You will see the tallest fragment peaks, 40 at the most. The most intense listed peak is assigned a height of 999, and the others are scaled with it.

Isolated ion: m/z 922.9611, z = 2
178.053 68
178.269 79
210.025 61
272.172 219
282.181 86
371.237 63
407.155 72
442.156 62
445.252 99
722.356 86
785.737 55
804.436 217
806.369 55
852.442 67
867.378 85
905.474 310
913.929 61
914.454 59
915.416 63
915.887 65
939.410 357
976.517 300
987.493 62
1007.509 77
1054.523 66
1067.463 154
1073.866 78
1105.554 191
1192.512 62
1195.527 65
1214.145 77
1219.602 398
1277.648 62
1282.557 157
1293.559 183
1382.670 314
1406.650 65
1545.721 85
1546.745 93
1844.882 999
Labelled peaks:
ion	m/z
y2 +PR	272.172
y3 +V	371.237
y7	804.436
y8 +T	905.474
y9 +A	976.517
y10 +E	1105.554
y11 +N	1219.602
y12 +Y	1382.670
y13 +Y	1545.721
b3-H2O	282.181
b4-H2O	445.252
b6-H2O	722.356
p-NH3²⁺	914.454
int(YNE)	407.155
Top candidate: ISVYYNEATGGK(+27.99)YVPR, probability 90%
Modifications: formylation on K12
Theoretical neutral mass: 1843.9105 Da
Precursor error: -1.5 ppm
Intensity explained: 43%
Bonds covered: 9 of 15
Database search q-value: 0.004
Species: Mus musculus
Measured neutral mass: 1843.908 Da
Order taken from the database: I1-V3, G10-Y13, P15-R16

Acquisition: Taxon: Mus musculus. The study asks which proteins interact with the deneddylase SENP8 in the mouse spermatogonial cell line GC-1. Flag-tagged SENP8 was overexpressed and pulled down with anti-Flag beads, and the pull-down was compared with a negative control pull-down by label-free LC-MS/MS. The sample: strain: GC-1 spermatogonial cell line; material: cell lysate; extract: anti-Flag immunoprecipitation, in-gel digest. For digestion, trypsin was used. Spectra from Orbitrap Fusion Lumos. Multiply charged fragments may be listed at their singly charged m/z, since the data were charge-deconvoluted.